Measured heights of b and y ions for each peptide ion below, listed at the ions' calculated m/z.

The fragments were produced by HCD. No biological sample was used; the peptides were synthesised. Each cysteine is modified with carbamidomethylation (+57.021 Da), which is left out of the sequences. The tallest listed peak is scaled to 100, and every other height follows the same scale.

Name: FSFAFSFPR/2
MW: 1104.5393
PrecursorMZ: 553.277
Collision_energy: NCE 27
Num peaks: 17
175.119 2 y1
235.108 39 b2
272.172 12 y2
327.174 4 y5^2
362.692 1 y6^2
382.176 14 b3
419.240 14 y3
436.227 12 y7^2
453.213 13 b4
479.743 1 y8^2
506.272 51 y4
600.282 2 b5
653.341 100 y5
687.314 1 b6
724.378 76 y6
871.446 67 y7
958.478 29 y8

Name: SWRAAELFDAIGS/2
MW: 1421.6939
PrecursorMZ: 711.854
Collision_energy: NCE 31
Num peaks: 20
106.050 3 y1
163.071 9 y2
274.119 3 b2
276.155 11 y3
347.193 3 y4
351.172 1 b6^2
407.714 10 b7^2
430.220 5 b3
481.248 9 b8^2
501.257 4 b4
538.762 65 b9^2
572.294 9 b5
574.280 16 b10^2
701.337 23 b6
814.421 35 b7
961.489 12 b8
1076.516 46 b9
1147.553 100 b10
1149.590 1 y11
1260.637 9 b11

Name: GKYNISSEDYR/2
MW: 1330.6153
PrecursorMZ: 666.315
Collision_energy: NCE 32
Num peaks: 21
175.119 7 y1
186.124 41 b2
332.177 2 b6^2
338.182 100 y2
349.187 20 b3
435.204 1 y7^2
453.209 6 y3
463.230 7 b4
573.757 1 y9^2
576.314 9 b5
582.252 3 y4
637.804 4 y10^2
663.346 2 b6
669.284 14 y5
750.378 1 b7
756.316 71 y6
869.400 25 y7
983.443 38 y8
994.448 8 b9
1146.506 41 y9
1157.511 1 b10

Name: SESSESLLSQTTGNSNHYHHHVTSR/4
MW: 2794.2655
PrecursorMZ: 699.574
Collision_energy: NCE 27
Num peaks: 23
217.082 100 b2
304.114 24 b3
391.146 5 b4
520.189 5 b5
549.589 5 y14^3
583.272 10 y15^3
599.326 11 y5
625.958 12 y16^3
654.969 52 y17^3
687.824 7 y11^2
692.663 50 y18^3
730.358 23 y19^3
759.369 54 y20^3
773.356 37 y13^2
802.383 24 y21^3
823.880 58 y14^2
860.404 87 y23^3
874.392 70 b24^3
874.404 70 y15^2
938.433 28 y16^2
981.949 96 y17^2
1038.491 48 y18^2
1095.033 7 y19^2

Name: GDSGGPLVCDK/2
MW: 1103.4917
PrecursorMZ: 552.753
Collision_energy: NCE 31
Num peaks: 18
147.113 10 y1
173.056 26 b2
260.088 11 b3
262.140 19 y2
317.109 4 b4
366.191 73 y6^2
374.131 13 b5
394.702 26 y7^2
422.170 91 y3
466.729 8 y9^2
521.239 58 y4
584.267 7 b7
634.323 22 y5
683.336 2 b8
731.376 100 y6
788.397 62 y7
845.419 60 y8
932.451 33 y9

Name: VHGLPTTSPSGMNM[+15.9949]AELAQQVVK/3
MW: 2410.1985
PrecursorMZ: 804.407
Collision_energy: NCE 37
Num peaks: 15
147.113 79 y1
173.128 17 y3^2
237.135 74 b2
246.181 25 y2
294.156 100 b3
345.250 22 y3
407.240 82 b4
473.308 25 y4
672.404 51 y6
785.488 54 y7
793.420 39 b8
914.531 36 y8
985.568 81 y9
1034.526 23 b11
1165.567 16 b12

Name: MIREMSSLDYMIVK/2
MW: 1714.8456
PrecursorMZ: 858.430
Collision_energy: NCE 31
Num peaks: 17
147.113 46 y1
245.132 7 b2
246.181 55 y2
359.265 20 y3
532.249 34 b9^2
613.781 39 b10^2
653.369 18 y5
661.316 7 b5
679.301 15 b11^2
835.380 6 b7
948.464 9 b8
1063.491 100 b9
1186.585 7 y10
1226.554 65 b10
1357.595 85 b11
1470.679 47 b12
1569.747 20 b13

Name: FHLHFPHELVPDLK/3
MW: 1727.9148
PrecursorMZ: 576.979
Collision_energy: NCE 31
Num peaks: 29
147.113 36 y1
260.197 100 y2
285.135 86 b2
398.219 42 b3
458.732 18 b7^2
472.277 34 y4
475.769 11 y8^2
523.254 70 b8^2
524.295 9 y9^2
535.278 12 b4
571.345 5 y5
579.796 75 b9^2
597.830 8 y10^2
629.330 40 b10^2
666.359 21 y11^2
682.346 17 b5
684.429 10 y6
722.901 29 y12^2
735.370 28 b12^2
779.399 2 b6
791.430 5 y13^2
813.472 12 y7
916.458 4 b7
950.531 2 y8
1045.500 2 b8
1047.583 24 y9
1158.584 5 b9
1194.652 6 y10
1257.653 7 b10

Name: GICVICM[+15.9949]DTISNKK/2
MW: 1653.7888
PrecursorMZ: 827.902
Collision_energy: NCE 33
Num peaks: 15
147.113 26 y1
171.113 13 b2
331.143 100 b3
389.251 7 y3
430.212 42 b4
476.283 33 y4
589.367 8 y5
613.299 8 y10^2
662.834 8 y11^2
690.414 9 y6
742.849 22 y12^2
805.441 8 y7
1112.507 35 y9
1225.592 34 y10
1324.660 9 y11